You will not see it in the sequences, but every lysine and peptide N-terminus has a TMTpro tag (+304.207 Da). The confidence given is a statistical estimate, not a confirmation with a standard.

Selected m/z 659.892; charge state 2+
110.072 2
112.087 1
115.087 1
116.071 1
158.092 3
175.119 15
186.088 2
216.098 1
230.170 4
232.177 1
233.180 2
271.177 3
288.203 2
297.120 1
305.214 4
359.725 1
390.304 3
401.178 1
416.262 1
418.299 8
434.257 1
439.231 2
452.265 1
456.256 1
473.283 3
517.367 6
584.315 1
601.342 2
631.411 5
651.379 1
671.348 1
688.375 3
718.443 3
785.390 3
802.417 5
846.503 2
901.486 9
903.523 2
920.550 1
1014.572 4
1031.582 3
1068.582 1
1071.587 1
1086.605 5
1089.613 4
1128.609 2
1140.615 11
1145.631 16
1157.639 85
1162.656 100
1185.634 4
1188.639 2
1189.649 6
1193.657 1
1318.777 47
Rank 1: LVNSQGQLR, 0.99
PTMs: only the fixed ones; Calculated mass: 1317.7689 Da; Bond coverage: 8 of 8; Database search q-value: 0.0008; Source protein: Haloacid dehalogenase-like hydrolase domain-containing 5 (HDHD5, Q9BXW7); Position in protein: 74-82
Fragment annotation: 175.119 (y1) | 288.203 (y2) | 416.262 (y3) | 473.283 (y4) | 601.342 (y5) | 688.375 (y6) | 802.417 (y7) | 901.486 (y8) | 418.299 (b1) | 517.367 (b2) | 631.411 (b3) | 718.443 (b4) | 846.503 (b5) | 903.523 (b6) | 1031.582 (b7) | 158.092 (y1-NH3) | 271.177 (y2-NH3) | 456.256 (y4-NH3) | 584.315 (y5-NH3) | 671.348 (y6-NH3) | 785.390 (y7-NH3) | 390.304 (a1) | 651.379 (prec-NH3 2+) | 1318.777 (prec) | 401.178 (int SQGQ) | 112.087 (imm(R-NH3)) | 305.214 (tag ion)

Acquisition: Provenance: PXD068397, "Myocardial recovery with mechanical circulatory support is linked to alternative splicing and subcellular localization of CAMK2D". The sample was obtained from Homo sapiens. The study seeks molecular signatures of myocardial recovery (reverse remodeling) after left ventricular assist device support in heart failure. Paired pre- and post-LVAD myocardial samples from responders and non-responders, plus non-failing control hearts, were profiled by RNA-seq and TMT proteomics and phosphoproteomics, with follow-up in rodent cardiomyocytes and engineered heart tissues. Protease: trypsin. Measured on Q Exactive HF-X. The peak lists were processed by MaxQuant, which moves fragments of known charge to their 1+ m/z.